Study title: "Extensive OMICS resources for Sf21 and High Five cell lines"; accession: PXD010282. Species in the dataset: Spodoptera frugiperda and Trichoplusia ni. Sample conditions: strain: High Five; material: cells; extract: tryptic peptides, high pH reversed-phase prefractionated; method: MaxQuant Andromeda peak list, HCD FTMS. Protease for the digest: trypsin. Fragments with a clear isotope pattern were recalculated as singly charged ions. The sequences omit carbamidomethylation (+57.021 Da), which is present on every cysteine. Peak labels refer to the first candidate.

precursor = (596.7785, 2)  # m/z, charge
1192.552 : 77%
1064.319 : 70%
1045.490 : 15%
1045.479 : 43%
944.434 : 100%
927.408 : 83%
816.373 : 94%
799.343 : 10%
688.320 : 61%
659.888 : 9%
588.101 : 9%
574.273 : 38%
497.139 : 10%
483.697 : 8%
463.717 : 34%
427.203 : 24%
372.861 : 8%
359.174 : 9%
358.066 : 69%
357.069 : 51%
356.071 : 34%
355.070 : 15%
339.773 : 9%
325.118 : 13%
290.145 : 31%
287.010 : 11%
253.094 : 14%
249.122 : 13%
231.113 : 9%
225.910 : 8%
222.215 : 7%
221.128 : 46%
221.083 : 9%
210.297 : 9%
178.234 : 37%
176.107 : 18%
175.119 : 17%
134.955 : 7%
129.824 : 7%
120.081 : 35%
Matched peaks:
  175.119 y1 +R
  290.145 y2 +D
  427.203 y3 +H
  574.273 y4 +F
  688.320 y5 +N
  816.373 y6 +Q
  944.434 y7 +Q
  1045.479 y8 +T
  249.122 b2 +FT
  799.343 y6-NH3
  927.408 y7-NH3
  463.717 y7-H2O++
  231.113 b2-H2O
  359.174 b3-H2O
  221.128 a2
  1192.552 precursor
  253.094 internal HD
  120.081 immonium F
Peptide: FTQQNFHDR (prob. 0.99)
PTMs: none; Molecular formula: C52H73N17O16; Share of listed intensity explained: 63%; Bond coverage: 8 of 8; Neutral mass: 1191.542 Da; Order not fixed by the main ion series: none